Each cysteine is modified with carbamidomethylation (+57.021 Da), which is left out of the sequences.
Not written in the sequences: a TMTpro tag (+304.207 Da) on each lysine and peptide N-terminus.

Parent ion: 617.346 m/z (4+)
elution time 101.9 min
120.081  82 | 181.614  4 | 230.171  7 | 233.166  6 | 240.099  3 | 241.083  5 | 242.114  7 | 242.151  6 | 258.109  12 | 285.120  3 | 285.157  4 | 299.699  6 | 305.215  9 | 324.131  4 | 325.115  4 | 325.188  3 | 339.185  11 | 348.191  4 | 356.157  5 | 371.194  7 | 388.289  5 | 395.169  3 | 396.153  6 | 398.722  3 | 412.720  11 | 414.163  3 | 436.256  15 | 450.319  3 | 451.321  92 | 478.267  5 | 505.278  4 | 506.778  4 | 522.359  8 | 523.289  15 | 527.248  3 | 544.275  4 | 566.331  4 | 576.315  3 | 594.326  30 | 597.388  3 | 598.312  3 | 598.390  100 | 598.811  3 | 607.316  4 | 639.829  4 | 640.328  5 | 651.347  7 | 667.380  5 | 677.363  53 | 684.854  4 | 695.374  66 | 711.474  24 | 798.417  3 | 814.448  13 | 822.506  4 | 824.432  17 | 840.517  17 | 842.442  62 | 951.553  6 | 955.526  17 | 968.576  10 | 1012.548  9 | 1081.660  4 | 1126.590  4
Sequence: MSATFIGNSTAIQELFK
Assignment confidence: highly likely, 95%
Chemical formula: C99[13C]14H182N22[15N]4O32S; Order not shown by the fragments: S9-A11
Peak labels:
120.081  82 "immonium F" | 181.614  4 "n/a" | 230.171  7 "n/a" | 233.166  6 "n/a" | 240.099  3 "internal QE-H2O" | 241.083  5 "n/a" | 242.114  7 "n/a" | 242.151  6 "internal IQ" | 258.109  12 "internal QE" | 285.120  3 "n/a" | 285.157  4 "internal IGN" | 299.699  6 "y2^2" | 305.215  9 "cleaved tag" | 324.131  4 "n/a" | 325.115  4 "n/a" | 325.188  3 "n/a" | 339.185  11 "n/a" | 348.191  4 "n/a" | 356.157  5 "n/a" | 371.194  7 "internal IQE" | 388.289  5 "n/a" | 395.169  3 "n/a" | 396.153  6 "n/a" | 398.722  3 "n/a" | 412.720  11 "n/a" | 414.163  3 "n/a" | 436.256  15 "b1" | 450.319  3 "n/a" | 451.321  92 "y1" | 478.267  5 "n/a" | 505.278  4 "b2-H2O" | 506.778  4 "n/a" | 522.359  8 "n/a" | 523.289  15 "b2" | 527.248  3 "n/a" | 544.275  4 "n/a" | 566.331  4 "a3" | 576.315  3 "b3-H2O" | 594.326  30 "b3" | 597.388  3 "n/a" | 598.312  3 "n/a" | 598.390  100 "y2" | 598.811  3 "n/a" | 607.316  4 "n/a" | 639.829  4 "n/a" | 640.328  5 "n/a" | 651.347  7 "n/a" | 667.380  5 "a4" | 677.363  53 "b4-H2O" | 684.854  4 "n/a" | 695.374  66 "b4" | 711.474  24 "y3" | 798.417  3 "n/a" | 814.448  13 "a5" | 822.506  4 "y4-H2O" | 824.432  17 "b5-H2O" | 840.517  17 "y4" | 842.442  62 "b5" | 951.553  6 "y5-NH3" | 955.526  17 "b6" | 968.576  10 "y5" | 1012.548  9 "b7" | 1081.660  4 "y6" | 1126.590  4 "b8"

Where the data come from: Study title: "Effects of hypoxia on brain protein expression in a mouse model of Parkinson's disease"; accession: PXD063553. Source organism: Mus musculus. Experimental condition: strain: C57BL/6J; material: substantia nigra; extract: phosphopeptide enrichment (Fe-NTA); method: TMTpro multiplex, Orbitrap LC-MS/MS; mixed conditions: alpha-synuclein monomer or preformed fibril injection, normoxia (21% oxygen) or hypoxia (11% oxygen). The protease used was trypsin. Ions fragmented via HCD.